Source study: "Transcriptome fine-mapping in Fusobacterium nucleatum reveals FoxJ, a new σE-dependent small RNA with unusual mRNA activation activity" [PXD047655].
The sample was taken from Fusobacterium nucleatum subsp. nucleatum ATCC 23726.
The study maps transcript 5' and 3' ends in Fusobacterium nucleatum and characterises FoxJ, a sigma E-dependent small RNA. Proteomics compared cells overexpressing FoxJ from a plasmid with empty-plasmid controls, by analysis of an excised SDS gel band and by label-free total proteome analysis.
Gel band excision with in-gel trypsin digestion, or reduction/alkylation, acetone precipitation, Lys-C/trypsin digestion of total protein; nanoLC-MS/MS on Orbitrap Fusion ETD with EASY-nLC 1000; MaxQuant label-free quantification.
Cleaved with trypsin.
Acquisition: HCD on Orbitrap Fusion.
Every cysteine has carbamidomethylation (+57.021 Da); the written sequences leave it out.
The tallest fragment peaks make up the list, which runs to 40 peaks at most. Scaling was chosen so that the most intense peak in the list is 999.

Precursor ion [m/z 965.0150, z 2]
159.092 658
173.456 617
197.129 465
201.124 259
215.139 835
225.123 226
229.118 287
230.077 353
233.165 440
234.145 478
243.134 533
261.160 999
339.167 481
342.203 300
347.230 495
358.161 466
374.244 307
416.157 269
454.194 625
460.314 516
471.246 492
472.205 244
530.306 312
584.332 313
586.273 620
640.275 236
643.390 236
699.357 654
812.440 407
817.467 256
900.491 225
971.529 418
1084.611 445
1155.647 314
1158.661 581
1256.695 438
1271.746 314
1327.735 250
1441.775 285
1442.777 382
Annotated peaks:
215.139: a2
159.092: W immonium
454.194: b4-H2O
1158.661: y10
243.134: b2
460.314: y4
347.230: y3
471.246: int LLDE
339.167: b3-H2O
234.145: y2
358.161: int LDE
1271.746: y11
342.203: int IDL
416.157: int NDW
817.467: y7
472.205: b4
640.275: b5-H2O
225.123: b2-H2O
900.491: y15++
Top candidate: ELNDWIDLLDEIILSK, 0.99
Elemental formula: C88H141N19O29
Precursor mass error: +0.6 ppm
Backbone bonds with an ion: 9 of 15
Protein match: ATP--cob(I)alamin adenosyltransferase (HMPREF0397_1337, D5RDQ2)
Order taken from the database: N3-D4, D7-L9, D10-I12, S15-K16
Likely also present: LFIINATALAQEIGLGQR (2+), giving b2 261.160, b3 374.244, y5 530.306, y6 643.390, y9 971.529, y10 1084.611, y11 1155.647, y12 1256.695, y13 1327.735, y14 1441.775